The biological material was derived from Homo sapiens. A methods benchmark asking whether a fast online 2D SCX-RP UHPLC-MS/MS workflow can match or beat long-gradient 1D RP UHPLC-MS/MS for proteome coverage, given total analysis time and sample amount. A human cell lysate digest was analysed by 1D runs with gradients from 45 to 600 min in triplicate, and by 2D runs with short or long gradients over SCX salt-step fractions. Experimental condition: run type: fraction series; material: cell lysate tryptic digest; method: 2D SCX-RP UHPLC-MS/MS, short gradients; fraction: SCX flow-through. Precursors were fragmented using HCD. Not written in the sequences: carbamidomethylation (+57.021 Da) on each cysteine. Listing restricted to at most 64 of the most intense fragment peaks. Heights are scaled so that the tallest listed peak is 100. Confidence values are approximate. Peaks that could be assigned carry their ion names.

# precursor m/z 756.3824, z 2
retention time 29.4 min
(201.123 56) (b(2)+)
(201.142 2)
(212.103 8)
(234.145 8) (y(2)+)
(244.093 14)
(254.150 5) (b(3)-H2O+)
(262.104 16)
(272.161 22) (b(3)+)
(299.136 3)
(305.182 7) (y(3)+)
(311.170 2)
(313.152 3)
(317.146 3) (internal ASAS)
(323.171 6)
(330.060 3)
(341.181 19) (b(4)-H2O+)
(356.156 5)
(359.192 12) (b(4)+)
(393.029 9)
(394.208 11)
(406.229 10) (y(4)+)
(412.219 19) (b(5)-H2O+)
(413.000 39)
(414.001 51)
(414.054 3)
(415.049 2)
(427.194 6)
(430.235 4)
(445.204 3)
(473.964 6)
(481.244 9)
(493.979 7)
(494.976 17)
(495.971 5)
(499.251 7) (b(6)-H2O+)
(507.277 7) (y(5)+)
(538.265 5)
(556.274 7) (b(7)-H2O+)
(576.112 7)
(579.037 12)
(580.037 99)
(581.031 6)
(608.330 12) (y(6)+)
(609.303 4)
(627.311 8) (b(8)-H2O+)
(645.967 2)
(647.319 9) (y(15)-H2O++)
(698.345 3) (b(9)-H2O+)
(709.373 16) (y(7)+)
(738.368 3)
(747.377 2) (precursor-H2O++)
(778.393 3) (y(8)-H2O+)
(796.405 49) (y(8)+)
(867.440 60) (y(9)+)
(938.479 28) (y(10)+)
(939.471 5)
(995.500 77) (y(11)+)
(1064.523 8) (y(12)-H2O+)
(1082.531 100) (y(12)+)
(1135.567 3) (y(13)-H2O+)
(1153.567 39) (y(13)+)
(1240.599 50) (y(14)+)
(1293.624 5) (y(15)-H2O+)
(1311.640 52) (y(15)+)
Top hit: TVASASGAASTTTTASK, probability 99%
PTMs: none | Monoisotopic mass: 1510.7475 Da | Precursor mass error: +1.8 ppm | Share of listed intensity explained: 65% | Protein: POU domain, class 2, transcription factor 1 (POU2F1, P14859) | Precursor neutral mass: 1510.750 Da | Residues the ladder does not order: T1-V2, S16-K17